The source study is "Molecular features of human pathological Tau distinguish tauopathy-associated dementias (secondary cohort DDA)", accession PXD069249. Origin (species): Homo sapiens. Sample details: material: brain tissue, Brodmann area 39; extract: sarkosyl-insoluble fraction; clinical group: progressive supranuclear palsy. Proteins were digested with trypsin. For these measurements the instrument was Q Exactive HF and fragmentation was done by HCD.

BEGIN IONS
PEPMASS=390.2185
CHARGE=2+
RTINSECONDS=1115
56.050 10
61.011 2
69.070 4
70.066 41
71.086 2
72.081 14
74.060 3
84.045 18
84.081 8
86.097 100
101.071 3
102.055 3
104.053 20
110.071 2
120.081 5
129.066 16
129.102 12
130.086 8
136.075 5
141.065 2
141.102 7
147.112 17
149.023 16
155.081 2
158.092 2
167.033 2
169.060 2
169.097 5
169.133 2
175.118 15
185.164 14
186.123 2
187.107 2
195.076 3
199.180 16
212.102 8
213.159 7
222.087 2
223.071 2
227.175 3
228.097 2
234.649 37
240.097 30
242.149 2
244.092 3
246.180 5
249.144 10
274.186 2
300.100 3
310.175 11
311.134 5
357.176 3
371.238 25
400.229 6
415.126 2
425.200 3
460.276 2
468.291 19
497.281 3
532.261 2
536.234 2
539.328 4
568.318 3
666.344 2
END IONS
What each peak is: 147.11 -> y1 | 310.18 -> y2 | 666.34 -> y6 | 227.18 -> b2 | 129.10 -> y1-H2O | 130.09 -> y1-NH3 | 536.23 -> y5-NH3 | 199.18 -> a2 | 244.09 -> int. GEG | 357.18 -> int. LGEG | 84.05 -> immonium E-H2O | 84.08 -> immonium K-NH3 | 86.10 -> immonium L/I | 102.06 -> immonium E | 136.08 -> immonium Y
Best match: LLGEGYK (prob. 90%)
PTMs: none
Molecular formula: C36H58N8O11
Error: -0.1 ppm
Share of listed intensity explained: 36%
Cleavages seen: 4 of 6
Measured neutral mass: 778.422 Da
Order not shown by the fragments: G3-G5